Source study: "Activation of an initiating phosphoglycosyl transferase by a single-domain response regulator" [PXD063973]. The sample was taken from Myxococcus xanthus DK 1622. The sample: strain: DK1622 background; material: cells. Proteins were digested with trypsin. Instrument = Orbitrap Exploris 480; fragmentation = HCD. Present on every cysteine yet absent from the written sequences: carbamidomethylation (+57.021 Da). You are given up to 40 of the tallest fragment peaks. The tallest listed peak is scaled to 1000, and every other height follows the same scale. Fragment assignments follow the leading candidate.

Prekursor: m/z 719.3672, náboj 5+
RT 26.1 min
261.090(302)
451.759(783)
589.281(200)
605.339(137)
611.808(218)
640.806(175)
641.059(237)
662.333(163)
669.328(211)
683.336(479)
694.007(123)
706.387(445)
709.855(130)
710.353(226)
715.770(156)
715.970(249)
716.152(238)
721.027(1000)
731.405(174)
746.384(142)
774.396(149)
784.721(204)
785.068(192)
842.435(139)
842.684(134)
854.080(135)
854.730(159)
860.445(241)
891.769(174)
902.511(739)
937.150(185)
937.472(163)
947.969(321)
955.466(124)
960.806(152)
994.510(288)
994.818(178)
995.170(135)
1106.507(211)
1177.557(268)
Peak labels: y8++ at 451.759 | y8 at 902.511 | y6 at 706.387 | p-NH3^5 at 715.970 | b17-H2O++ at 860.445 | y21+++ at 784.721 | p-H2O^5 at 715.770 | y5 at 605.339
Peptide call: QVGGSALTADIEVPKDRPSDEMSHGIPVTYVPAR (prob. 60%)